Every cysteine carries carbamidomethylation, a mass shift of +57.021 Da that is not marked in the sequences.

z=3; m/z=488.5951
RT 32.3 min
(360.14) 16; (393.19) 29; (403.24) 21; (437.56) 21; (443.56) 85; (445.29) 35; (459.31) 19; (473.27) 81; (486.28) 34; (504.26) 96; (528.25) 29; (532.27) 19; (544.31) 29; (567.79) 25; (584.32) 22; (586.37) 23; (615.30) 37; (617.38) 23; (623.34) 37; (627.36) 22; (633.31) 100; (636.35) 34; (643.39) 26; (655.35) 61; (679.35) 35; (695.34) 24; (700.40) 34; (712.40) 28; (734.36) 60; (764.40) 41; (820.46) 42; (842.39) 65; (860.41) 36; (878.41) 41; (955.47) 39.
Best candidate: VPLYIGSTEEVEK
ID confidence: secure
Molecular formula: C66H106N14O23
Theoretical neutral mass: 1462.7555 Da
Error: +5.4 ppm
Matched intensity: 42%
Cleavages seen: 6 of 12
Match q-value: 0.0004
Order taken from the database: V1-Y4, E10-K13
Peak identities: 360.14 = int TEE, 473.27 = b4, 504.26 = y4, 544.31 = int PLYIG, 586.37 = b5, 615.30 = y5-H2O, 633.31 = y5, 643.39 = b6, 712.40 = b7-H2O, 734.36 = y6, 860.41 = y8-H2O, 878.41 = y8

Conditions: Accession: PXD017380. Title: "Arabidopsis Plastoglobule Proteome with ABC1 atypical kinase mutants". Species sampled: Arabidopsis thaliana. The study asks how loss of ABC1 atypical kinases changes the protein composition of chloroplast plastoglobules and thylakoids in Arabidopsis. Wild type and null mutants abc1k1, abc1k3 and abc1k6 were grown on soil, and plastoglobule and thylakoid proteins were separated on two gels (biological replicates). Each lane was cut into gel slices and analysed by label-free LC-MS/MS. The sample: strain: Col-0; time: 2.5 weeks growth; medium: soil, 16 hour photoperiod. The protein sample was treated with trypsin for digestion. Tandem mass spectra were obtained on Q Exactive.